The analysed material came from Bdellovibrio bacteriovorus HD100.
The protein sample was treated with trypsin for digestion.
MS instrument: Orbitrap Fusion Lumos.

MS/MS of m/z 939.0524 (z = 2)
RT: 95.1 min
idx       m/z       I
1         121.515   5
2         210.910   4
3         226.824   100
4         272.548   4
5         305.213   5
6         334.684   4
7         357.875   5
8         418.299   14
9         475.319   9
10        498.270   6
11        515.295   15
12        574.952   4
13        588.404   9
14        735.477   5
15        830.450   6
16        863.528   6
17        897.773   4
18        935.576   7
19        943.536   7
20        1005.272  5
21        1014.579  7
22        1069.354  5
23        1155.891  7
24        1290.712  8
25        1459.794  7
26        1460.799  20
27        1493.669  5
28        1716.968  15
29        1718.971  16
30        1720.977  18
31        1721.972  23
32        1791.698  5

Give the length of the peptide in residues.
Length: 15 residues.

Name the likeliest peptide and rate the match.
[+304.2071]-LGLFQAIAMIPGVSR (0.99)

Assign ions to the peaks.
305.213	whole tag
418.299	b1
475.319	b2
498.270	y5-17
515.295	y5
588.404	b3
735.477	b4
830.450	y8
863.528	b5
943.536	y9
1014.579	y10
1459.794	y14